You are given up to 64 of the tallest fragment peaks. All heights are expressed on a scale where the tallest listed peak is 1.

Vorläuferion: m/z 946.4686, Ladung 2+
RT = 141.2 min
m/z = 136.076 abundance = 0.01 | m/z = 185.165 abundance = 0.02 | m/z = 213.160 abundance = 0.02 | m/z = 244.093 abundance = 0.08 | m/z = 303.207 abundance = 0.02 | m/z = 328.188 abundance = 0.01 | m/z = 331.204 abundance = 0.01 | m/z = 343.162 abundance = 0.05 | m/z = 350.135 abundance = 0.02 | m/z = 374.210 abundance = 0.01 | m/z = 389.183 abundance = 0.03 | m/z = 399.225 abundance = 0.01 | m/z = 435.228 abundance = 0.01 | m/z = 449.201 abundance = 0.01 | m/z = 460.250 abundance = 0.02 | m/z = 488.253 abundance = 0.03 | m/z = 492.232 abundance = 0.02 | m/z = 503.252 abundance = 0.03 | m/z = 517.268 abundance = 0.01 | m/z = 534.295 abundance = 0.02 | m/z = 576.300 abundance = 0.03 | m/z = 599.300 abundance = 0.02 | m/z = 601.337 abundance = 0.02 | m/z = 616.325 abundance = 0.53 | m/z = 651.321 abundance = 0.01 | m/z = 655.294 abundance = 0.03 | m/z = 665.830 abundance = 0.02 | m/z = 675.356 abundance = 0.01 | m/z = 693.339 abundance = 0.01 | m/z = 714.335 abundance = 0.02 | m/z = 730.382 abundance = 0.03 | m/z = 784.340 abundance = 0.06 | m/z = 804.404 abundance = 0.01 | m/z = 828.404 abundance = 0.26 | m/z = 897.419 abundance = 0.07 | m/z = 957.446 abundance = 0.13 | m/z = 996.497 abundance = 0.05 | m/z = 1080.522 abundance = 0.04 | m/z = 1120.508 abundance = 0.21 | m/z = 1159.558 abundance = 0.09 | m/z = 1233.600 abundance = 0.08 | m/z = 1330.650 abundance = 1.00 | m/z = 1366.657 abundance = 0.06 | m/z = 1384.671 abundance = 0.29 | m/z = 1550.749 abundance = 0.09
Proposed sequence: VIEGYPLYEPDPALC(+57.02)R
Confidence in the match: confident
Alternatives: none
PTMs: carbamidomethylation on C15 | Molecular formula: C86H130N20O26S | Calculated monoisotopic mass: 1890.9186 Da | Mass error: +2.1 ppm | Share of listed intensity explained: 68% | Cleavages seen: 9 of 15 | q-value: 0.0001 | Source protein: Uncharacterized protein (BN1205_062040, V4YRN2) | Position in protein: 471-486 | Measured neutral mass: 1890.923 Da
Annotation:
  136.076 imm(Y)
  185.165 a2
  213.160 b2
  350.135 internal EGY
  374.210 internal YPL
  399.225 b4
  503.252 internal PLYE
  599.300 y5-NH3
  616.325 y5
  665.830 y11^2+
  828.404 y7
  957.446 y8
  1120.508 y9
  1233.600 y10
  1330.650 y11
  1550.749 y13

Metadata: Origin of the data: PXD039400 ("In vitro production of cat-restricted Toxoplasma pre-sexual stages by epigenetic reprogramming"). Species listed for the study: Homo sapiens and Toxoplasma gondii RH. The proteins had been digested by trypsin. Measurements were performed with Q Exactive HF as the instrument.